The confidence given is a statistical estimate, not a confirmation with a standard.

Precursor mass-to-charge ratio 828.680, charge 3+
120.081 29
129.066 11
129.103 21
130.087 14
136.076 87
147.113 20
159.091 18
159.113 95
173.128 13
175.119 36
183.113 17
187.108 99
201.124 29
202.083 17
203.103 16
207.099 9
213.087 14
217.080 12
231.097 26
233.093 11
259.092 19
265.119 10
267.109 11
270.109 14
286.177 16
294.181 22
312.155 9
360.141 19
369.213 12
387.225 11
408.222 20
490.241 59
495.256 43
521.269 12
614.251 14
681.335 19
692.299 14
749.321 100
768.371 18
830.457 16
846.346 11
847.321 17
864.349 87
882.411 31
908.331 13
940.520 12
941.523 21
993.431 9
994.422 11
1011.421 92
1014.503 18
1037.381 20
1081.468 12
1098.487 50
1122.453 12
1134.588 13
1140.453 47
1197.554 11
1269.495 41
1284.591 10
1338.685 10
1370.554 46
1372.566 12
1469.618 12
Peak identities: 120.081: immonium F | 129.066: b2 | 129.103: y1-H2O | 130.087: y1-NH3 | 136.076: immonium Y | 147.113: y1 | 159.091: immonium W | 202.083: internal GGS | 294.181: y2 | 408.222: y3 | 495.256: y4 | 614.251: b9-H2O | 681.335: y5 | 768.371: y6 | 882.411: y7 | 908.331: b11 | 993.431: y8-H2O | 994.422: y8-NH3 | 1037.381: b12 | 1081.468: y9-NH3 | 1098.487: y9 | 1197.554: y10 | 1284.591: y11
Interpretation: AGGSGSGSAM(ox)EEYSVSENSWSNFK
Match confidence: 99%
Modified residues: oxidation on M10
Elemental formula: C103H150N28O42S
Monoisotopic mass: 2483.0183 Da
Share of listed intensity explained: 31%
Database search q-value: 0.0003
Precursor neutral mass: 2483.018 Da
Order taken from the database: A1-G2, G3-E11, S16-E17
Further peaks fit a co-eluting peptide: SVVTEEFNGSDWER [z=2] - 175.119: y1 | 187.108: b2 | 286.177: b3 | 387.225: b4 | 490.241: y3 | 692.299: y5 | 749.321: y6

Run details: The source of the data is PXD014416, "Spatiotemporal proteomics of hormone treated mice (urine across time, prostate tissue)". Sampled organism(s): Mus musculus. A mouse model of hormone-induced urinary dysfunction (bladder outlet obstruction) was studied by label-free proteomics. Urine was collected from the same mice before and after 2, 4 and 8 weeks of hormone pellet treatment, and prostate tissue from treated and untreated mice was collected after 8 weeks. Sample details: material: prostate; treatment: untreated; time: 8 weeks. The enzyme used for digestion was trypsin. Instrument used: Q Exactive. Fragmentation used: HCD.